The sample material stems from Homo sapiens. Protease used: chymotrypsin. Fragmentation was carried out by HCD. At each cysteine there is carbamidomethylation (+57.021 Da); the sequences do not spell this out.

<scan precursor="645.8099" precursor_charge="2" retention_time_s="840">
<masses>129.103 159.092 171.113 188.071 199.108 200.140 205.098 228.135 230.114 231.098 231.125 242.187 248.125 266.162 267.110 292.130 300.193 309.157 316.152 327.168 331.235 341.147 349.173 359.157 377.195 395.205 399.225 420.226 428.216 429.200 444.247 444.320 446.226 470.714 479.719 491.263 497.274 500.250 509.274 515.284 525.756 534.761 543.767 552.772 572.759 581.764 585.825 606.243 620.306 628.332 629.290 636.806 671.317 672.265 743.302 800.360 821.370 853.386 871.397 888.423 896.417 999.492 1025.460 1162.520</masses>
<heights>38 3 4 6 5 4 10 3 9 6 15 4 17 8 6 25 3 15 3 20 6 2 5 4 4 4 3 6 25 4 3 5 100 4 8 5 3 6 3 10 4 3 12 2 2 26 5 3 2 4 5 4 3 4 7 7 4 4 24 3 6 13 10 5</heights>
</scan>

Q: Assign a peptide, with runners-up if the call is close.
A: KHEFEEAKSW [very strong]

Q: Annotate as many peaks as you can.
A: 159.092 immonium W, 205.098 y1, 266.162 b2, 292.130 y2, 377.195 b3-H2O, 395.205 b3, 420.226 y3, 491.263 y4, 500.250 b8^2, 534.761 b9-H2O^2, 543.767 b9^2, 572.759 y9-H2O^2, 581.764 y9^2, 620.306 y5, 636.806 prec-H2O^2, 671.317 b5, 800.360 b6, 853.386 b7-H2O, 871.397 b7, 896.417 y7, 999.492 b8, 1025.460 y8, 1162.520 y9